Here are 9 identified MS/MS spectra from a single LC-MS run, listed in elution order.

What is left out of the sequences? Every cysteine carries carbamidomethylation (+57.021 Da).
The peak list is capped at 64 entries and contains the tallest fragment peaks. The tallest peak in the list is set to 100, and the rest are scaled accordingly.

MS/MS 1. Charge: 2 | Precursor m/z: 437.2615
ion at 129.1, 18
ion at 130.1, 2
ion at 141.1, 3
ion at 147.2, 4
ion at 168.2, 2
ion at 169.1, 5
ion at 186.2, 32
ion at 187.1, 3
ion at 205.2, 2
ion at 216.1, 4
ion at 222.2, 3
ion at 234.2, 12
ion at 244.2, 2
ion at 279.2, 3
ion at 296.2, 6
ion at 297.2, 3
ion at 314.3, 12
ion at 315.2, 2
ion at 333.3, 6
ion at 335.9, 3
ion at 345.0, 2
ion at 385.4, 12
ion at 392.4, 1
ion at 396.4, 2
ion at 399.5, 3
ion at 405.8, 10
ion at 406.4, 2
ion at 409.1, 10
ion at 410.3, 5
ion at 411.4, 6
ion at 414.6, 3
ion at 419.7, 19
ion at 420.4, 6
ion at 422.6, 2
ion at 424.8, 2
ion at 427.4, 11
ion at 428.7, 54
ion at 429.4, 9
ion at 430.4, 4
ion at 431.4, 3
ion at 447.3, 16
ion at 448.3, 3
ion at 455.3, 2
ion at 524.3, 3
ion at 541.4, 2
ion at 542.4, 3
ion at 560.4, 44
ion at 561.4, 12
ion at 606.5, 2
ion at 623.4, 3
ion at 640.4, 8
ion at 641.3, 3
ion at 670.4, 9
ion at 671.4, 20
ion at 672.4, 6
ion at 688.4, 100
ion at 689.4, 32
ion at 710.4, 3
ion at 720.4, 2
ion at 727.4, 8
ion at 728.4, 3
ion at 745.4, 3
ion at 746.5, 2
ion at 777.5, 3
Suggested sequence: GKQINVSK - confident, 99%
Formula: C37H68N12O12
Mass error: +0.6 ppm
Share of listed intensity explained: 76%
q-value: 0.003
Annotation:
129.1 → y1-H2O
147.2 → y1
168.2 → b2-H2O
169.1 → b2-NH3
186.2 → b2
216.1 → y2-H2O
234.2 → y2
296.2 → b3-H2O
314.3 → b3
333.3 → y3
427.4 → b4
428.7 → parent-H2O^2
447.3 → y4
448.3 → y4+i
524.3 → b5-NH3
541.4 → b5
542.4 → y5-H2O
560.4 → y5
561.4 → y5+i
623.4 → b6-NH3
640.4 → b6
641.3 → b6+i
670.4 → y6-H2O
671.4 → y6-NH3
672.4 → y6-NH3+i
688.4 → y6
689.4 → y6+i
710.4 → b7-NH3
727.4 → b7
728.4 → b7+i

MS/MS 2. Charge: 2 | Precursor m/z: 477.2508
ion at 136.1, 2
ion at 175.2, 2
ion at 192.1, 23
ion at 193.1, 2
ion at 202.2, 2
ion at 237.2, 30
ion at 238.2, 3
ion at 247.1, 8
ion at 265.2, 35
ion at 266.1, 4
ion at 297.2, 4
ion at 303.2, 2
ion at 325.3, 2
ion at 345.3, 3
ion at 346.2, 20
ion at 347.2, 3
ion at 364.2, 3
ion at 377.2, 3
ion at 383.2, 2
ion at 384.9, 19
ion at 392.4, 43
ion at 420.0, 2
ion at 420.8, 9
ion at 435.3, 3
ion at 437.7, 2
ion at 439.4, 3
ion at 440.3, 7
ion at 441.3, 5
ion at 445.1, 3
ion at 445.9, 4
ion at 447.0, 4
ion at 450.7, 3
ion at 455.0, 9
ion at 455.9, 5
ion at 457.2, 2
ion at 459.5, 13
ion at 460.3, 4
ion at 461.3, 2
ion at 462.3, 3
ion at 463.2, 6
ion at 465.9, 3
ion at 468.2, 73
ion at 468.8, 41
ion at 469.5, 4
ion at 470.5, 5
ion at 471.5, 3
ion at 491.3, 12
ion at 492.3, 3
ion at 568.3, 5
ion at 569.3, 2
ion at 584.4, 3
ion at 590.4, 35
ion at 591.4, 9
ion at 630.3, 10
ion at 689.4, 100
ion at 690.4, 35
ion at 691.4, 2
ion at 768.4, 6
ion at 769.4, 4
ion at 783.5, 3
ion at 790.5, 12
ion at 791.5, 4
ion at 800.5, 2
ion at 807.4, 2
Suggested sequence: YTVVNTEK - confident, 99%
Formula: C42H68N10O15
Mass error: +0.5 ppm
Share of listed intensity explained: 57%
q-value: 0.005
Annotation:
237.2 → a2
247.1 → b2-H2O
265.2 → b2
346.2 → b3-H2O
364.2 → b3
377.2 → y3
435.3 → a4
463.2 → b4
468.2 → parent-H2O^2
491.3 → y4
492.3 → y4+i
590.4 → y5
591.4 → y5+i
689.4 → y6
690.4 → y6+i
790.5 → y7
791.5 → y7+i
807.4 → b7

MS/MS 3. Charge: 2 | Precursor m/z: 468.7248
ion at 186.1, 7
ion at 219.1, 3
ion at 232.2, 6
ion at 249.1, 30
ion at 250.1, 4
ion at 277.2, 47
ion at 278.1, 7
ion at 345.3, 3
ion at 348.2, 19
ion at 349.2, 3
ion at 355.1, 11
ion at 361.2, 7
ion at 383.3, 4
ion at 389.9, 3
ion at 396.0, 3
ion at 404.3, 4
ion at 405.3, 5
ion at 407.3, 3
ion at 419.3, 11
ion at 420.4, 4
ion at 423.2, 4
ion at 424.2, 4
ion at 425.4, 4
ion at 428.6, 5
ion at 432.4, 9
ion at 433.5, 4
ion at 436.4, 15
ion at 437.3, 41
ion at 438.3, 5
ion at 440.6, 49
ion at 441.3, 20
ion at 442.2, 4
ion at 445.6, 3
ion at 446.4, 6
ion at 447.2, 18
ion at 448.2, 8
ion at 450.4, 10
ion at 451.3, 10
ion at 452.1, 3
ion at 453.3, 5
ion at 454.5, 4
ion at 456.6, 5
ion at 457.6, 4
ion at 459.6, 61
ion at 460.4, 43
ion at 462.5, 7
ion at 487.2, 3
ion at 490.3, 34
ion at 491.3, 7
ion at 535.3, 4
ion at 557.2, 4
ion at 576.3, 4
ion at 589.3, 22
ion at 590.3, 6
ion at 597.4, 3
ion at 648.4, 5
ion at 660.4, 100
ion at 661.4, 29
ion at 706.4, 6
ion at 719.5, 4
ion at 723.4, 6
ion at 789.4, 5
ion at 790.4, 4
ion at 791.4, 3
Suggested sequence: FEAVEEGR - confident, 99%
Formula: C40H61N11O15
Mass error: +0.2 ppm
Share of listed intensity explained: 50%
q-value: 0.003
Annotation:
232.2 → y2
249.1 → a2
277.2 → b2
348.2 → b3
361.2 → y3
447.2 → b4
459.6 → parent-H2O^2
490.3 → y4
491.3 → y4+i
576.3 → b5
589.3 → y5
590.3 → y5+i
660.4 → y6
661.4 → y6+i
789.4 → y7

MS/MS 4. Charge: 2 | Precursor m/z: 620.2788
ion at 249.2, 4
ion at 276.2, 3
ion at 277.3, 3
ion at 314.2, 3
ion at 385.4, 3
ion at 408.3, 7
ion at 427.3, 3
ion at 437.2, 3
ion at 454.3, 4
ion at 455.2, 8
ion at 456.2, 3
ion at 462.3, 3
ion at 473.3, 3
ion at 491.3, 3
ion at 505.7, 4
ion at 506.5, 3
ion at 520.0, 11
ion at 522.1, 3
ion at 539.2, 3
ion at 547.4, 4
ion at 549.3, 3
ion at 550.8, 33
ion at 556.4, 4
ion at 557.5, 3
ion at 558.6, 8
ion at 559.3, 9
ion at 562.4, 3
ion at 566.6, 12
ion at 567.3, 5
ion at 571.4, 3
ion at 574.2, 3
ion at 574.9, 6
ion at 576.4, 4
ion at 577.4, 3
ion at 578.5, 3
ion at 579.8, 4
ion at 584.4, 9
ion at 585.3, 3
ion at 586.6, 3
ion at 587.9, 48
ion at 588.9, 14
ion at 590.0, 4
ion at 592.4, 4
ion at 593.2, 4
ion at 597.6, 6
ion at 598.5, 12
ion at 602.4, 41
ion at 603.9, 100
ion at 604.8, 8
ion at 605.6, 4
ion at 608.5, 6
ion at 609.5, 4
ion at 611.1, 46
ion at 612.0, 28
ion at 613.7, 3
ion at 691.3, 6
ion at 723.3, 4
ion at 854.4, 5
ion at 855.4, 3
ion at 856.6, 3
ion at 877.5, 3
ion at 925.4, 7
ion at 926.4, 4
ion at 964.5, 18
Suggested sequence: AEIAMNM[Oxidation]GETR as its M+1 isotope - fairly confident, 95%; AEIAM[Oxidation]NMGETR as its M+1 isotope - doubtful, 5%
The site of the modification is ambiguous.
Formula: C48H83N15O19S2
Share of listed intensity explained: 17%
Annotation for the first candidate:
276.2 → y2
314.2 → b3
462.3 → y4
520.0 → y9^2
584.4 → y10^2
611.1 → parent-H2O^2
723.3 → y6
854.4 → y7
855.4 → y7+i
925.4 → y8
926.4 → y8+i

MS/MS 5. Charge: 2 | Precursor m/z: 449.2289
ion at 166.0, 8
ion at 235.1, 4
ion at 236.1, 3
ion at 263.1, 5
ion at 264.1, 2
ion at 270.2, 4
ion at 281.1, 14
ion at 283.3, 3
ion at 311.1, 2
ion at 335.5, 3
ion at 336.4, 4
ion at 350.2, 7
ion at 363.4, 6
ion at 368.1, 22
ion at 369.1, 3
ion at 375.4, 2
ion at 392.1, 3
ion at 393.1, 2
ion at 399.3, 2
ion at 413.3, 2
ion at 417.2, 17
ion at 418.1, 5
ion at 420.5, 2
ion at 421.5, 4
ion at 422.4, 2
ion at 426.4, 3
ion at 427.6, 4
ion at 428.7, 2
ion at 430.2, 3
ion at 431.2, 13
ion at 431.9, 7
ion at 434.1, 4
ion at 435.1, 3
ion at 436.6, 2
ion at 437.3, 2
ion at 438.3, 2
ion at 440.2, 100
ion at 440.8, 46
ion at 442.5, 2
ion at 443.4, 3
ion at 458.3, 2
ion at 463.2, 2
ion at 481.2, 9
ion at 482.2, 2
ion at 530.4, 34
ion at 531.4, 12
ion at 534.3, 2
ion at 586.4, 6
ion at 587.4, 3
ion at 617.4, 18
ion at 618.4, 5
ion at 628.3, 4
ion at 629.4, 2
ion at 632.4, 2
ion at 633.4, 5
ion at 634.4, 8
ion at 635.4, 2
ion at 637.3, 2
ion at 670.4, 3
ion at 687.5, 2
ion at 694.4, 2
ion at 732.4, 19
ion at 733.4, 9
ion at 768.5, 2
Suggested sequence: RLFLSDM[Oxidation] - confident, 99%
Formula: C39H64N10O12S
Mass error: +0.7 ppm
Share of listed intensity explained: 63%
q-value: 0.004
Annotation:
166.0 → y1
263.1 → y2-H2O
270.2 → b2
281.1 → y2
350.2 → y3-H2O
368.1 → y3
369.1 → y3+i
417.2 → b3
418.1 → b3+i
440.2 → parent-H2O^2
463.2 → y4-H2O
481.2 → y4
482.2 → y4+i
530.4 → b4
531.4 → b4+i
617.4 → b5
618.4 → b5+i
628.3 → y5
629.4 → y5+i
732.4 → b6
733.4 → b6+i

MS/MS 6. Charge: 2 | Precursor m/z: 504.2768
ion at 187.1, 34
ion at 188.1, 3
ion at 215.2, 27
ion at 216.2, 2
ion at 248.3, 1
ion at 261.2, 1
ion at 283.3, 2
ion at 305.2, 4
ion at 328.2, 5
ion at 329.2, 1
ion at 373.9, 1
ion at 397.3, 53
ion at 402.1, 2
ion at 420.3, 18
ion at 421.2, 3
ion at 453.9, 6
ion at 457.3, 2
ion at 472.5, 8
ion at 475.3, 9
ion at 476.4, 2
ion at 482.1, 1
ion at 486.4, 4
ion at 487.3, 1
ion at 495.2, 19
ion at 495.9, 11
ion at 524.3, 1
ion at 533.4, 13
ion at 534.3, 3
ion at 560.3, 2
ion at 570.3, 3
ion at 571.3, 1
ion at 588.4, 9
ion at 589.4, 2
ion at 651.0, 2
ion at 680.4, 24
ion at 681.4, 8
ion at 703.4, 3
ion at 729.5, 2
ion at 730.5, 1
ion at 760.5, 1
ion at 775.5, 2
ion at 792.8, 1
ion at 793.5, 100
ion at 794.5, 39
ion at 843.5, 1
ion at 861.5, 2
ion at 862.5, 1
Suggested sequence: TLLM[Oxidation]LN[Deamidated]GTK - confident, 99%
Formula: C43H78N10O15S
Mass error: +2.1 ppm
Share of listed intensity explained: 89%
Annotation:
187.1 → a2
215.2 → b2
305.2 → y3
328.2 → b3
397.3 → y7^2
420.3 → y4
421.2 → y4+i
453.9 → y8^2
475.3 → b4
476.4 → b4+i
495.2 → parent-H2O^2
533.4 → y5
534.3 → y5+i
560.3 → a5
570.3 → b5-H2O
571.3 → b5-H2O+i
588.4 → b5
589.4 → b5+i
680.4 → y6
681.4 → y6+i
703.4 → b6
760.5 → b7
793.5 → y7
794.5 → y7+i
861.5 → b8
862.5 → b8+i

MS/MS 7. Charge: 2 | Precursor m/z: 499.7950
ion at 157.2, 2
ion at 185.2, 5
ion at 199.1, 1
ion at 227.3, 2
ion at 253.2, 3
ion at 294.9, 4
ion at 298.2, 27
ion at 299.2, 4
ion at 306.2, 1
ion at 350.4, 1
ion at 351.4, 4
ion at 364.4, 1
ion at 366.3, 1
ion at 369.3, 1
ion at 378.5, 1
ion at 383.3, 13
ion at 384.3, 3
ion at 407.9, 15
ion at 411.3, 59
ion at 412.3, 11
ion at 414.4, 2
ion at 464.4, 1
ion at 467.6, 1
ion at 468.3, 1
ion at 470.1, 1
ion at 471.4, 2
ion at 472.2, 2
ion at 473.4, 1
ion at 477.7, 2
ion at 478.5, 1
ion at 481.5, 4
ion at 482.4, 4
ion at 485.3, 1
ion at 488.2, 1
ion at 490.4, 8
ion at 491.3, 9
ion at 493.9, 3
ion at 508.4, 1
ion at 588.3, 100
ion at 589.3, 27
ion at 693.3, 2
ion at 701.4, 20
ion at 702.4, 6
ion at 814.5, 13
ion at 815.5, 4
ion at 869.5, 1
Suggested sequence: ALLLPGQMR - confident, 99%
Formula: C44H79N13O11S
Mass error: +1.2 ppm
Share of listed intensity explained: 85%
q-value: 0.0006
Annotation:
185.2 → b2
294.9 → y5^2
298.2 → b3
351.4 → y6^2
383.3 → a4
407.9 → y7^2
411.3 → b4
412.3 → b4+i
490.4 → b5-H2O
491.3 → y4
588.3 → y5
589.3 → y5+i
701.4 → y6
702.4 → y6+i
814.5 → y7
815.5 → y7+i

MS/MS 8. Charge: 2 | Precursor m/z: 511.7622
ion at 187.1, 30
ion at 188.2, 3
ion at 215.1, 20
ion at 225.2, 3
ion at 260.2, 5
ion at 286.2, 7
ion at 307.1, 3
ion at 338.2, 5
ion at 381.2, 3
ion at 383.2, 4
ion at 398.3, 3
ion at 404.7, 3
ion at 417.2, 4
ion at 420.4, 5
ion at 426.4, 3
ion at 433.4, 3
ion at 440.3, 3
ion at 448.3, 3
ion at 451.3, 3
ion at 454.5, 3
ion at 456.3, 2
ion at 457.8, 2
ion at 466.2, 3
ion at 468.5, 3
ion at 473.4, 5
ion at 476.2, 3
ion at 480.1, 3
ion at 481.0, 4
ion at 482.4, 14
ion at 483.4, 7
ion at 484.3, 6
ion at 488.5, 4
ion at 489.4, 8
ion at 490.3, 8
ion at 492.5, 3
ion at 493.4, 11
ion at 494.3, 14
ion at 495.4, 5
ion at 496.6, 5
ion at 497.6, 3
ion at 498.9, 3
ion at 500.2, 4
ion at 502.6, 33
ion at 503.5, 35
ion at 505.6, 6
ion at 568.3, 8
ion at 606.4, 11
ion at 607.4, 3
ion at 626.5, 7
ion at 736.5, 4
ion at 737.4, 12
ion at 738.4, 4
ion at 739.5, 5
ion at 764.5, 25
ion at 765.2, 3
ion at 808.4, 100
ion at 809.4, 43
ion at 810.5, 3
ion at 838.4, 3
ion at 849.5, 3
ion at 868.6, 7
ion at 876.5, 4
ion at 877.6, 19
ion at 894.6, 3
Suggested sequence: TIAMWLCK - confident, 99%
Formula: C46H75N11O11S2
Mass error: +0.9 ppm
Share of listed intensity explained: 49%
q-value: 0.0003
Annotation:
187.1 → a2
215.1 → b2
286.2 → b3
307.1 → y2
417.2 → b4
420.4 → y3
502.6 → parent-H2O^2
606.4 → y4
607.4 → y4+i
737.4 → y5
738.4 → y5+i
808.4 → y6
809.4 → y6+i
876.5 → b7

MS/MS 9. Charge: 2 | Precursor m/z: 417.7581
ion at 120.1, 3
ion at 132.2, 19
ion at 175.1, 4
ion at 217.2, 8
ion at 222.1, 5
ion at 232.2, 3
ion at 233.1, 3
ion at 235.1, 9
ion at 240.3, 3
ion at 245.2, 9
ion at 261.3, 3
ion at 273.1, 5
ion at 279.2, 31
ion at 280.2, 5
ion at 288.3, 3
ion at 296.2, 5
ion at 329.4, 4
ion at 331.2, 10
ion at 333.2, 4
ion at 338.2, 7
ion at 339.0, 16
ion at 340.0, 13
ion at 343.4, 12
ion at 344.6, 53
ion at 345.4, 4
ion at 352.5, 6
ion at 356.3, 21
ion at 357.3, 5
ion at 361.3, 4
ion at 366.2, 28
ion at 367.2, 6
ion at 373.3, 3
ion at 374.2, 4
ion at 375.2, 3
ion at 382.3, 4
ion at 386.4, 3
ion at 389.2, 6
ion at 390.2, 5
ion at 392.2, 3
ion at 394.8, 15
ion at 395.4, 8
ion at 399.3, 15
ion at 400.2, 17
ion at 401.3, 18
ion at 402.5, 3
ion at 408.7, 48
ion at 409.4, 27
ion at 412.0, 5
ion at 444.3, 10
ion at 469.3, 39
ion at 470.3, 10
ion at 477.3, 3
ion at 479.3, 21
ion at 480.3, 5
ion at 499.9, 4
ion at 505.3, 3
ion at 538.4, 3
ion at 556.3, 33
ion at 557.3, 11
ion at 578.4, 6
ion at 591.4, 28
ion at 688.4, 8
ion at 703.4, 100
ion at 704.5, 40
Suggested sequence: KQVLSFI - fairly confident, 85%; KQVLSFL - doubtful, 10%
Mass alone cannot separate the I and L versions.
Formula: C40H67N9O10
Mass error: +0.7 ppm
Share of listed intensity explained: 55%
Annotation for the first candidate:
120.1 → immonium F
132.2 → y1
235.1 → b4^2
261.3 → y2-H2O
279.2 → y2
338.2 → b3-H2O
356.3 → b3
357.3 → b3+i
366.2 → y3
367.2 → y3+i
408.7 → parent-H2O^2
469.3 → b4
470.3 → b4+i
479.3 → y4
480.3 → y4+i
538.4 → b5-H2O
556.3 → b5
557.3 → b5+i
578.4 → y5
688.4 → y6-H2O
703.4 → b6
704.5 → b6+i

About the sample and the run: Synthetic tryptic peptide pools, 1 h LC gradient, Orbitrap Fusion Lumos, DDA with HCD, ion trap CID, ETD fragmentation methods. Recorded for this sample: run type: standard; material: synthetic tryptic peptide pool. Peptides were fragmented with CID. Expect fragment mass errors of up to 0.5 m/z. The peptides are synthetic standards.